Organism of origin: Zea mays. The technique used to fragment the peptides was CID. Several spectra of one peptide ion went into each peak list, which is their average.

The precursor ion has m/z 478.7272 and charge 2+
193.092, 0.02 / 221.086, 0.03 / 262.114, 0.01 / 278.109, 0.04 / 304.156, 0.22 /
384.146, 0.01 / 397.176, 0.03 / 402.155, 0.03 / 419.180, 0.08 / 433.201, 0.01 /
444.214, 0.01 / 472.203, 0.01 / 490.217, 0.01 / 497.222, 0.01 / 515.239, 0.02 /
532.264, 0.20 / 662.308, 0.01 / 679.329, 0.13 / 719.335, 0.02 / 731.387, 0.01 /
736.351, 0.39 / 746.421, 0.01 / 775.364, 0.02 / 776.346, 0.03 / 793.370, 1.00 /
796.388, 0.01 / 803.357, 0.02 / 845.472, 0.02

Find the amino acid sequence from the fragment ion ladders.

Since the precursor at m/z 478.7272 has charge 2+, its neutral mass is 955.440 Da.

y ladder, read from the C-terminal end, beginning with water plus a proton (19.018):
y2 304.156: +285.138 = a gap that fits E + R, or V + W (order open)
y3 419.180: +115.024 = D
y4 532.264: +113.084 = L/I
y5 679.329: +147.065 = F
y6 736.351: +57.022 = G
y7 793.370: +57.019 = G
MH+ - last y ion: 163.08 = Y

b ions in order from the N-terminus, measured from a proton (1.007):
b2 221.086: +220.079 = a gap that fits G + Y (order open)
b3 278.109: +57.023 = G

Putting the steps together: YGGFLD[285.138 Da]. This is not a full sequence. Leu and Ile weigh the same, so both are written L.

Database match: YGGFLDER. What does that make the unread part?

285.138 = ER (calculated 285.144)
The whole peptide comes to 955.440 Da, against 955.440 measured.

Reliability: confident, 99%
Assignments:
a2 193.09
b2 221.09
internal GGF 262.11
b3 278.11
y2 304.16
y3-17 402.16
y3 419.18
internal GFLD 433.20
y4-17 515.24
y4 532.26
y5-17 662.31
y5 679.33
y6 736.35
y7-18 775.36
y7-17 776.35
y7 793.37